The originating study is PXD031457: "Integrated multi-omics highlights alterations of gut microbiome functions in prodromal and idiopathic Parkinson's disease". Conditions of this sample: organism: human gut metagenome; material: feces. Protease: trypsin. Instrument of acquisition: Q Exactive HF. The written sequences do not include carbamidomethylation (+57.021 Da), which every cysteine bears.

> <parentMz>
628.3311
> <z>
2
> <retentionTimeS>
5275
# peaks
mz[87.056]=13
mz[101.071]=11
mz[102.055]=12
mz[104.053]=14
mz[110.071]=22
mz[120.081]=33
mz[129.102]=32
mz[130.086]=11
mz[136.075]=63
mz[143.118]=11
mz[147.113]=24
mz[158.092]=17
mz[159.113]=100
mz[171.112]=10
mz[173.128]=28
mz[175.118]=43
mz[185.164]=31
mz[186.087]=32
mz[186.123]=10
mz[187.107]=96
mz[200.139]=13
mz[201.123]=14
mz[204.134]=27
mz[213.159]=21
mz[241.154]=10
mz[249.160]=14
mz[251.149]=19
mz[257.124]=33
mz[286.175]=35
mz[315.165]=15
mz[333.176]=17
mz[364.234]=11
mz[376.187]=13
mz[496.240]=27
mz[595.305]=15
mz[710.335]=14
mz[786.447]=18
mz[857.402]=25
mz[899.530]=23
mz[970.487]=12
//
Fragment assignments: 159.113 a2, 187.107 b2, 136.075 imm. Y, 286.175 b3, 120.081 imm. F, 129.102 y1-H2O, 185.164 internal-VL-CO, 204.134 y2, 496.240 y4, 857.402 y7, 147.113 y1, 213.159 internal-VL, 333.176 y3, 315.165 y3-H2O, 595.305 y5, 710.335 y6, 376.187 internal-LFD, 970.487 y8, 102.055 imm. E, 130.086 y1-NH3, 186.123 y2-H2O
Possible identities:
1. SVVLFDVYEGK - very high
Formula: C59H90N12O18 | Calculated mass: 1254.6496 Da | Error: -1.6 ppm | Share of listed intensity explained: 64% | Backbone bonds with an ion: 9 of 10 | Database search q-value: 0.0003